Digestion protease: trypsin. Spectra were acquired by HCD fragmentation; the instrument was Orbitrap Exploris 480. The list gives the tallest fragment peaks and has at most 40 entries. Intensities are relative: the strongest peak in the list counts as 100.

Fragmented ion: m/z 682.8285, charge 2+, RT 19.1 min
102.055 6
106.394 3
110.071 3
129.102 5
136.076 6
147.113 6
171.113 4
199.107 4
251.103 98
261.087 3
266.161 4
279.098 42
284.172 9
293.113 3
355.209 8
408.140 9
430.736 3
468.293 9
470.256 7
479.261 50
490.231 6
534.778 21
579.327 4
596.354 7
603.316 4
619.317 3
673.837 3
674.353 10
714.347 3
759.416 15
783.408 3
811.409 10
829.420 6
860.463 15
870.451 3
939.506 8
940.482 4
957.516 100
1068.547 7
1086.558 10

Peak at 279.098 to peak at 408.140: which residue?
The separation is 129.042, consistent with glutamate (E) at residue mass 129.043.

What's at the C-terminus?
K, that is, lysine.

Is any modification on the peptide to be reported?
No, nothing to report.

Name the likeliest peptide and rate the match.
DYEPTYQLAHK
Est. probability: 99%
Could also be: none in contention

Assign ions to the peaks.
102.055: imm E
110.071: imm H
129.102: y(1)-H2O
136.076: imm Y
147.113: y(1)
171.113: int PT-CO
199.107: int PT
251.103: a(2)
261.087: b(2)-H2O
266.161: y(2)-H2O
279.098: b(2)
284.172: y(2)
293.113: int YE
355.209: y(3)
408.140: b(3)
430.736: y(7) 2+
468.293: y(4)
470.256: y(8)-H2O 2+
479.261: y(8) 2+
490.231: int PTYQ
534.778: y(9)-H2O 2+
579.327: y(5)-NH3
596.354: y(5)
603.316: int PTYQL
674.353: int PTYQLA
759.416: y(6)
860.463: y(7)
939.506: y(8)-H2O
940.482: y(8)-NH3
957.516: y(8)
1068.547: y(9)-H2O
1086.558: y(9)

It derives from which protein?
Hpt domain protein (Celly_0483, F0R9J6, Cellulophaga lytica), residues 45 to 55.

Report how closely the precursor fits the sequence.
theoretical_mz=682.8277; error=+1.2 ppm.

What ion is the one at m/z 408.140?
m/z 408.140 represents b(3), namely the first 3 residues (DYE), charge 1+.

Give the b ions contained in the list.
b2 and b3.